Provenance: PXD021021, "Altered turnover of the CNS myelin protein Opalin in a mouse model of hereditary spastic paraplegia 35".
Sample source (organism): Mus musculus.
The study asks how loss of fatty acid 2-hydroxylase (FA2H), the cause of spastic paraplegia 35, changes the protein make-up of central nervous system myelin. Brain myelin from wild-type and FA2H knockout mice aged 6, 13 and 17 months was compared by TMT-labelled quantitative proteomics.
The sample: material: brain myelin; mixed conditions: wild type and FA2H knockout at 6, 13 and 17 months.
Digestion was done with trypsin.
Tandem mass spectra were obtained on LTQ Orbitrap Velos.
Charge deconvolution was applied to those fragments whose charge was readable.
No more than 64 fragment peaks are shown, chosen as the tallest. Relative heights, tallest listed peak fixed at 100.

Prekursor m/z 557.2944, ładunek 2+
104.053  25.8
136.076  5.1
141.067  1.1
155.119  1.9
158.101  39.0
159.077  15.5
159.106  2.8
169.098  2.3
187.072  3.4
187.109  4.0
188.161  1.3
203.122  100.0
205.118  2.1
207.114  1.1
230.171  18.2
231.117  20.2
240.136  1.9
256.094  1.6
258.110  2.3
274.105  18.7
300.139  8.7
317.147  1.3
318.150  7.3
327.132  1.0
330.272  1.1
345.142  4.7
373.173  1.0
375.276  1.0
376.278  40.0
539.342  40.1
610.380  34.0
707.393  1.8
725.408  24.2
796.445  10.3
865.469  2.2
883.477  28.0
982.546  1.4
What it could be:
1) MVSADAYK(tmt) | 0.99
Chemical formula: C46[13C]4H81N10[15N]O15S; Explained intensity: 89%; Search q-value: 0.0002; Protein: 2',3'-cyclic-nucleotide 3'-phosphodiesterase (Cnp, P16330); Location: 80-87; Observed mass: 1112.574 Da
Identified fragments:
y1 +K(tmt) 376.278
y2 +Y 539.342
y3 +A 610.380
y4 +D 725.408
y5 +A 796.445
y6 +S 883.477
y7 +V 982.546
b2 +MV 231.117
b3 +S 318.150
y4-H2O 707.393
y6-H2O 865.469
b3-H2O 300.139
a2 203.122
int. SA-H2O 141.067
int. SA 159.077
int. VS-H2O 169.098
int. AD 187.072
int. VS 187.109
int. SAD-H2O 256.094
int. ADA 258.110
int. SAD 274.105
int. SADA 345.142
int. VSAD 373.173
imm(M) 104.053
imm(Y) 136.076
whole tag 230.171